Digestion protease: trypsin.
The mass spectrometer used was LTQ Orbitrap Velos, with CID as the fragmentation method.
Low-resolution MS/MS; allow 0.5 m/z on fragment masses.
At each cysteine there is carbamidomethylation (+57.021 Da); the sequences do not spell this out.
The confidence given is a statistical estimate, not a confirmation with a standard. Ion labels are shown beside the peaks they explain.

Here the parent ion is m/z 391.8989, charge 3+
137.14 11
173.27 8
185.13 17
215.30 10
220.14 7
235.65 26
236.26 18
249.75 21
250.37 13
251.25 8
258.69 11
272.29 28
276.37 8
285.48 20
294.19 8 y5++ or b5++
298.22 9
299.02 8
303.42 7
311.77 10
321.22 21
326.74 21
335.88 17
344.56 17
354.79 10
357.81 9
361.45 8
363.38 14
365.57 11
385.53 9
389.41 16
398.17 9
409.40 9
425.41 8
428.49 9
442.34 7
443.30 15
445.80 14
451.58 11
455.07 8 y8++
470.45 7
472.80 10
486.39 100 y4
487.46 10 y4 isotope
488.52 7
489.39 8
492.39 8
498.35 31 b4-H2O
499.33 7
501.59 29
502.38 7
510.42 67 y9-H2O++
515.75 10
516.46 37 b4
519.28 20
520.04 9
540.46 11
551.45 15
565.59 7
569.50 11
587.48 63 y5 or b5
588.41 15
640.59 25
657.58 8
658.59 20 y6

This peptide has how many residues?
The peptide has 10 residues.

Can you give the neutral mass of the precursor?
1172.675 Da [(m/z − 1.00728) × 3].

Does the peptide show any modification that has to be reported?
Yes, namely a heavy SILAC label on K1 and a heavy SILAC label on R10.

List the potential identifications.
* K(+8.01)ELHATTSLR(+10.01), secure, 99%

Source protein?
Methylcytosine dioxygenase TET1 (Tet1, Q3URK3), residues 1936 to 1945.

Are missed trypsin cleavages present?
No, none.

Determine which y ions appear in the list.
y4, y6 and y8.